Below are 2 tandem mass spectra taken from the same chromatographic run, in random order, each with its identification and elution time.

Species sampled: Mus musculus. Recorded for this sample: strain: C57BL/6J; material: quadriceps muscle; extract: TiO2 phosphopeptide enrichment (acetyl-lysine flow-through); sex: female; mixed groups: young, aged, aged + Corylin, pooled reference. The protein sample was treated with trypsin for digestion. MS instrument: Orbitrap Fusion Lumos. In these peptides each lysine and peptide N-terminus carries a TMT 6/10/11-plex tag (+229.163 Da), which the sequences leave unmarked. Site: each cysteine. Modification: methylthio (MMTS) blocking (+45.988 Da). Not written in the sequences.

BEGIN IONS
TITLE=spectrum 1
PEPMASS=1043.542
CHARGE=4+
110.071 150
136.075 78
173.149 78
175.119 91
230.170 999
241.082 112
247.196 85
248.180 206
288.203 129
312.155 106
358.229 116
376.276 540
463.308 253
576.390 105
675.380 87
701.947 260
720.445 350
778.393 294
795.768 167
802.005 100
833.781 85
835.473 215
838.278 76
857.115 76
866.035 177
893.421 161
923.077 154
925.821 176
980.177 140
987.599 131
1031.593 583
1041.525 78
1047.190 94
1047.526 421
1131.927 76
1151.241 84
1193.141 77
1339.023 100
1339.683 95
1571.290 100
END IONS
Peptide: QFSAN[+0.9840]DKVYTVEKADNFEYSDPVDGSISK
Reliability: 0.95
Assignments:
* 136.075 = Y immonium
* 230.170 = intact tag
* 312.155 = internal DPV
* 358.229 = b(1)
* 376.276 = y(1)
* 463.308 = y(2)
* 576.390 = y(3)
* 675.380 = b(8)++
* 720.445 = y(5)
* 778.393 = b(5)
* 795.768 = b(15)+++
* 833.781 = b(16)+++
* 835.473 = y(6)
* 893.421 = b(6)
* 925.821 = b(18)+++
* 980.177 = b(19)+++
* 1031.593 = y(8)
* 1047.526 = b(21)+++
* 1131.927 = y(24)+++
* 1151.241 = b(24)+++
* 1193.141 = b(15)++
RT: 63.2 min

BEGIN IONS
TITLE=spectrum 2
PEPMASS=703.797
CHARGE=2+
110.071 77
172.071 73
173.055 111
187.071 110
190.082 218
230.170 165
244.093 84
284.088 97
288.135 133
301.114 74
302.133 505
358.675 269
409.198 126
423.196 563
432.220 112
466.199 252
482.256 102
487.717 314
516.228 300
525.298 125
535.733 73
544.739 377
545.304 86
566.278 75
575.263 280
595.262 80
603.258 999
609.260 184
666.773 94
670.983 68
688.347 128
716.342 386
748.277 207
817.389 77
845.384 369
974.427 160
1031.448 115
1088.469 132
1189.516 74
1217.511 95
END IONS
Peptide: SCHLEEGGENG
Reliability: 0.99
Assignments:
* 110.071 = H immonium
* 172.071 = y(2)-H2O
* 173.055 = y(2)-NH3
* 187.071 = internal EG
* 190.082 = y(2)
* 230.170 = intact tag
* 244.093 = internal EN
* 301.114 = y(3)-H2O
* 423.196 = b(5)++
* 466.199 = b(2)
* 487.717 = b(6)++
* 516.228 = b(7)++
* 535.733 = b(8)-H2O++
* 544.739 = b(8)++
* 575.263 = a(3)
* 603.258 = b(3)
* 609.260 = b(9)++
* 688.347 = a(4)
* 716.342 = b(4)
* 817.389 = a(5)
* 845.384 = b(5)
* 974.427 = b(6)
* 1031.448 = b(7)
* 1088.469 = b(8)
* 1189.516 = a(9)
* 1217.511 = b(9)
RT: 32.4 min